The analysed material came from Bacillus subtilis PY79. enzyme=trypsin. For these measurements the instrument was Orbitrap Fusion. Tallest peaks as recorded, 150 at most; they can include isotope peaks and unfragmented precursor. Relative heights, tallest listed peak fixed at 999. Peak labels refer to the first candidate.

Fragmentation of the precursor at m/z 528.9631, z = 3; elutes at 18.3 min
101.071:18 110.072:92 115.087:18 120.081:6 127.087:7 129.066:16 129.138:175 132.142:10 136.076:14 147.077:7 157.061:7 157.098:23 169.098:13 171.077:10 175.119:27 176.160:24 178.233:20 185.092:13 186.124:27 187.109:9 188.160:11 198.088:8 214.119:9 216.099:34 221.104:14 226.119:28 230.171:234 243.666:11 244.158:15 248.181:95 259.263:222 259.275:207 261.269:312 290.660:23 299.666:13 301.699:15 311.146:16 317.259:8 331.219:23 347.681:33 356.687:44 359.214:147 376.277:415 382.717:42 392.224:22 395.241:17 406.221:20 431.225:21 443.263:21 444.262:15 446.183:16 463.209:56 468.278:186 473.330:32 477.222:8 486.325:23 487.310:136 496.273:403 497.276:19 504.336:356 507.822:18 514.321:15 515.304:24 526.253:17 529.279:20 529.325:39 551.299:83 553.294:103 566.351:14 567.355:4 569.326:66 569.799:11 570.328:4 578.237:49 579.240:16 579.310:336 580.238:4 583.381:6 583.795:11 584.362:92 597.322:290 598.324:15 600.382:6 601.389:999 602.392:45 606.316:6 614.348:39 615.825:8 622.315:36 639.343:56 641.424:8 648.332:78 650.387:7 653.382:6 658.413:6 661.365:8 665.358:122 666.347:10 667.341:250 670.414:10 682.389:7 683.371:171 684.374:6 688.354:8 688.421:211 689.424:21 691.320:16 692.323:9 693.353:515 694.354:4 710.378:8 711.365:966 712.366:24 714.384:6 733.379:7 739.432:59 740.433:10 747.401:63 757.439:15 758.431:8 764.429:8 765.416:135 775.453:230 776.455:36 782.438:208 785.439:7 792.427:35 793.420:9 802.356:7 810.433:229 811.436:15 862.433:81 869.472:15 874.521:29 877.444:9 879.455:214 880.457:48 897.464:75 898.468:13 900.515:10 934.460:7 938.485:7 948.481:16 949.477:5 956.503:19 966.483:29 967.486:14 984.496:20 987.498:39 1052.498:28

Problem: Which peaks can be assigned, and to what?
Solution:
101.071 → imm. Q
110.072 → imm. H
129.138 → tag reporter
157.098 → internal SP-CO
169.098 → internal VS-H2O
185.092 → internal SP
186.124 → internal NV-CO
187.109 → internal VS
198.088 → internal TN-H2O
214.119 → internal NV
216.099 → internal TN
226.119 → internal PQ
230.171 → intact tag
244.158 → y(2)-NH3^2
331.219 → a(1)
359.214 → b(1)
376.277 → y(1)
468.278 → a(2)
486.325 → y(2)-H2O
487.310 → y(2)-NH3
496.273 → b(2)
497.276 → b(2) isotope
504.336 → y(2)
569.326 → a(3)
570.328 → a(3) isotope
579.310 → b(3)-H2O
583.381 → y(3)-H2O
584.362 → y(3)-NH3
597.322 → b(3)
598.324 → b(3) isotope
601.389 → y(3)
602.392 → y(3) isotope
670.414 → y(4)-H2O
683.371 → a(4)
684.374 → a(4) isotope
688.421 → y(4)
689.424 → y(4) isotope
693.353 → b(4)-H2O
694.354 → b(4)-H2O isotope
711.365 → b(4)
712.366 → b(4) isotope
757.439 → y(5)-H2O
758.431 → y(5)-NH3
775.453 → y(5)
776.455 → y(5) isotope
782.438 → a(5)
792.427 → b(5)-H2O
810.433 → b(5)
811.436 → b(5) isotope
869.472 → a(6)
874.521 → y(6)
879.455 → b(6)-H2O
880.457 → b(6)-H2O isotope
897.464 → b(6)
898.468 → b(6) isotope
956.503 → a(7)
966.483 → b(7)-H2O
967.486 → b(7)-H2O isotope
984.496 → b(7)

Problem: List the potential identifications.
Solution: (+229.16)-EHTNVSSPQK(+229.16)
Certainty: almost certain, 99%

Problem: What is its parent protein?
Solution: Small ribosomal subunit protein uS12 (rpsL, P21472), residues 34 to 43.